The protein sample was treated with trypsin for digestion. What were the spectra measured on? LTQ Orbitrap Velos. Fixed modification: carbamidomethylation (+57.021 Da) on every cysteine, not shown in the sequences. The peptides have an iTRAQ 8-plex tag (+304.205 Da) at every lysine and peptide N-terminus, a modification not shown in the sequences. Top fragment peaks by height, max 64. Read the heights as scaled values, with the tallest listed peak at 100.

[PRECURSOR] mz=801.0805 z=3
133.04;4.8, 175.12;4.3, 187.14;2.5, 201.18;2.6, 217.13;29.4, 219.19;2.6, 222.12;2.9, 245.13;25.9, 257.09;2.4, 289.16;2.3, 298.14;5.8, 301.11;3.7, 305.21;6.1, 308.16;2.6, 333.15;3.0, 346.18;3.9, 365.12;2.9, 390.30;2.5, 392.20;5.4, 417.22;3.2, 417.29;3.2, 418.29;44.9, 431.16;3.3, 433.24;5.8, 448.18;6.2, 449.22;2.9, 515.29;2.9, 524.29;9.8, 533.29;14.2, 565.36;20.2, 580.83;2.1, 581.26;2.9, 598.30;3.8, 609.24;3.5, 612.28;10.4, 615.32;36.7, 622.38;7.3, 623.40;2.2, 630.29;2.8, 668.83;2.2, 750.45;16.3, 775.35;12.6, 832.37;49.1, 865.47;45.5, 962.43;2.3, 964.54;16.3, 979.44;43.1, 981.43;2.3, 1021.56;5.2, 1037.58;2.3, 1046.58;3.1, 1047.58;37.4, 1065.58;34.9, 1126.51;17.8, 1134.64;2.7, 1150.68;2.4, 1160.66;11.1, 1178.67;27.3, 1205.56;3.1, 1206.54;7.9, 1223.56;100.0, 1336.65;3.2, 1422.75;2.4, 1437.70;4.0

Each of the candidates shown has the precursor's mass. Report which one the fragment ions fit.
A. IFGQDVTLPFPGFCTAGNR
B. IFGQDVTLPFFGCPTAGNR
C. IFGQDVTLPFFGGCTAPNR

Option B. Looking at matched b and y ions, we get 19 for A, 23 for B and 19 for C.

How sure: 0.99
Fragment ions: 1223.56 -> y11; 832.37 -> y8; 865.47 -> b5; 418.29 -> b1; 979.44 -> y9; 1047.58 -> b7-H2O; 615.32 -> y6; 1065.58 -> b7; 217.13 -> internal-PF-CO; 1178.67 -> b8; 245.13 -> internal-PF; 565.36 -> b2; 1126.51 -> y10; 750.45 -> b4; 964.54 -> b6; 775.35 -> y7; 1160.66 -> b8-H2O; 612.28 -> y11^2; 1206.54 -> y11-NH3; 622.38 -> b3; 448.18 -> internal-FGQD; 392.20 -> internal-PFF; 133.04 -> immonium C(cam); 175.12 -> y1; 1437.70 -> y13; 346.18 -> y3; 598.30 -> y6-NH3; 301.11 -> internal-GQD; 609.24 -> internal-PFFGC; 417.22 -> y4; 1336.65 -> y12; 1205.56 -> y11-H2O; 333.15 -> internal-FGQ; 365.12 -> internal-FGC; 449.22 -> internal-PFFG; 308.16 -> y6^2; 390.30 -> a1; 289.16 -> y2; 668.83 -> y12^2